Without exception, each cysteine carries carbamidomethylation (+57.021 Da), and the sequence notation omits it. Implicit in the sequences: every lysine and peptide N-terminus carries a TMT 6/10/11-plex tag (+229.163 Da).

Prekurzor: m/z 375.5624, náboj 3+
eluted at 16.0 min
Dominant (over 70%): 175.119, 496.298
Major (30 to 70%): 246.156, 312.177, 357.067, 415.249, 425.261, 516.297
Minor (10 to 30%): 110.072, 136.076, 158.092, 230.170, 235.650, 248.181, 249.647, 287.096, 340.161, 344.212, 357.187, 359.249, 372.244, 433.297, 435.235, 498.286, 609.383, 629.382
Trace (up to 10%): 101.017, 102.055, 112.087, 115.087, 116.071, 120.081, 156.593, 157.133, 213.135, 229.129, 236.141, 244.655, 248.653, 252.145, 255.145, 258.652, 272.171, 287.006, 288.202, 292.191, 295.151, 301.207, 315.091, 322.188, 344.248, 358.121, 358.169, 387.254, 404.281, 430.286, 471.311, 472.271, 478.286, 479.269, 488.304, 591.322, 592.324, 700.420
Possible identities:
1) NATIALHR | firm, 99%
Monoisotopic mass: 1123.6665 Da; Explained intensity: 59%; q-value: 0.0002; Protein match: EAL domain-containing protein (DQK91_01495, A0A6P1ZLF3); Measured neutral mass: 1123.665 Da; Residues the ladder does not order: none
Peaks accounted for: 175.12 [y1] | 312.18 [y2] | 156.59 [y2++] | 425.26 [y3] | 213.14 [y3++] | 496.30 [y4] | 248.65 [y4++] | 609.38 [y5] | 344.21 [b1] | 415.25 [b2] | 516.30 [b3] | 629.38 [b4] | 700.42 [b5] | 158.09 [y1-NH3] | 295.15 [y2-NH3] | 478.29 [y4-H2O] | 479.27 [y4-NH3] | 498.29 [b3-H2O] | 387.25 [a2] | 488.30 [a3] | 322.19 [ALH internal] | 110.07 [imm H] | 112.09 [imm R-NH3] | 230.17 [cleaved tag]

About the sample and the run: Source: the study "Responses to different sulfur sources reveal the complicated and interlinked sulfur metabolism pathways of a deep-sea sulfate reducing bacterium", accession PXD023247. The sample was sourced from Oceanidesulfovibrio marinus. Recorded for this sample: run type: fraction series; strain: CS1; material: cells. Protease for the digest: trypsin. How were the spectra acquired? On Q Exactive Plus, using HCD.